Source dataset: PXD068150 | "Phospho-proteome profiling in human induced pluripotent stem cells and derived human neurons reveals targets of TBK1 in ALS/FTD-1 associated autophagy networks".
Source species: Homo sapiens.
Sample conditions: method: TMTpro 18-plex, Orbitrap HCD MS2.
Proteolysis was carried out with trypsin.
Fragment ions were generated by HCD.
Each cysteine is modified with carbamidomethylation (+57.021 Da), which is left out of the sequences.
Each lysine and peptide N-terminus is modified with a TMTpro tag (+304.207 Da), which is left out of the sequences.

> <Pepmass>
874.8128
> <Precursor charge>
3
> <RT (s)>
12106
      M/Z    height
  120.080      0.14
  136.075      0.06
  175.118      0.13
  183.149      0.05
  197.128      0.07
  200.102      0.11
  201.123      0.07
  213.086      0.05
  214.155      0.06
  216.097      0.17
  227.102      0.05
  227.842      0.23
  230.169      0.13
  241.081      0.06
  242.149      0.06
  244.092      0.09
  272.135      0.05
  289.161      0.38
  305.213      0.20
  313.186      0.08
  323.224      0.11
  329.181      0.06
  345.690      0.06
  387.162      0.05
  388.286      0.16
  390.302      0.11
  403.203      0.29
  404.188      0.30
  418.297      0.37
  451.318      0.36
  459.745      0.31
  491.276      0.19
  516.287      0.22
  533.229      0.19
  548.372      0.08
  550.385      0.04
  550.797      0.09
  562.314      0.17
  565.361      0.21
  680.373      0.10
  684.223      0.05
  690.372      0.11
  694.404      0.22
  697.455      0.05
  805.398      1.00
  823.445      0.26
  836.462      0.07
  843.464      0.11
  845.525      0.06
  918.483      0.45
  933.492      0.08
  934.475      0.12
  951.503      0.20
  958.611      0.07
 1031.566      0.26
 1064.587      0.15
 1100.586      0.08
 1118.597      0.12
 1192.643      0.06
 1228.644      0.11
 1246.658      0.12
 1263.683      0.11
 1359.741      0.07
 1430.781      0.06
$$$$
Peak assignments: y1 +K (451.318); y2 +N (565.361); y3 +E (694.404); y4 +E (823.445); y5 +Q (951.503); y6 +L (1064.587); y7 +Q (1192.643); y8 +A (1263.683); b2 +GE (491.276); b3 +A (562.314); b4 +Q (690.372); b5 +D (805.398); b6 +L (918.483); b7 +L (1031.566); b8 +S (1118.597); b9 +Q (1246.658); b10 +I (1359.741); b11 +A (1430.781); y5-H2O (933.492); y5-NH3 (934.475); y9-NH3++ (680.373); b8-H2O (1100.586); b9-H2O (1228.644); internal AQ (200.102); internal LS (201.123); internal QI-CO (214.155); internal SQ (216.097); internal QI (242.149); internal QD (244.092); internal QIA (313.186); internal LSQ (329.181); tag ion (305.213)
Candidate sequences:
- GEAQDLLSQIAQLQEENK 0.99
Error: +0.3 ppm | Intensity explained: 57% | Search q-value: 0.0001 | From protein: RILP-like protein 1 (RILPL1, Q5EBL4) | Residues: 114-131 | Precursor neutral mass: 2621.417 Da | Residues whose order the peaks leave open: G1-E2